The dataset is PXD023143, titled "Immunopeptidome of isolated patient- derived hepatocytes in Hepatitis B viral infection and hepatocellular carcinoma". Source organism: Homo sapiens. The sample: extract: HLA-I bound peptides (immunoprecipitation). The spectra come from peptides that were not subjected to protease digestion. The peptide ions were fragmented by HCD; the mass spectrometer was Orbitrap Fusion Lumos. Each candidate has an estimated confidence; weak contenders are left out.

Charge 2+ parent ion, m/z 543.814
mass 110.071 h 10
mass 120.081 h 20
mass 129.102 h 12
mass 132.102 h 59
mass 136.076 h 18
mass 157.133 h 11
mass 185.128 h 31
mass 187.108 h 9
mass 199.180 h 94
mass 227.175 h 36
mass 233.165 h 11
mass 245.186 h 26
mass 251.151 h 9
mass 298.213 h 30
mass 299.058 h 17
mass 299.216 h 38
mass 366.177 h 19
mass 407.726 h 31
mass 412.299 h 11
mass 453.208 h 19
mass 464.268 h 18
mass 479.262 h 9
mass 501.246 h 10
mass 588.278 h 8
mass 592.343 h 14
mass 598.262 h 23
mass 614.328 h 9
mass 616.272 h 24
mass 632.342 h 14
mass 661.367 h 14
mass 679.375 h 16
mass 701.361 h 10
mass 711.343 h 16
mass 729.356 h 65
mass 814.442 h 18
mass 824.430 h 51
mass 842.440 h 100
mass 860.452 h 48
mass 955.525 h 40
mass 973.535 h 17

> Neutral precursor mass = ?
1085.613 Da, i.e. (m/z − 1.00728) × 2.

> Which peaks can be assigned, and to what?
132.102 y1; 245.186 y2; 632.342 y5; 860.452 y7; 973.535 y8; 227.175 b2; 592.343 b5; 679.375 b6; 842.440 b7; 955.525 b8; 614.328 y5-H2O; 661.367 b6-H2O; 824.430 b7-H2O; 199.180 a2; 814.442 a7; 251.151 int(LH); 366.177 int(DLH); 453.208 int(DLHS); 479.262 int(LDLH); 501.246 int(LHSY); 110.071 immonium H; 136.076 immonium Y

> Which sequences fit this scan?
* LLDLHSYLL - secure, 99%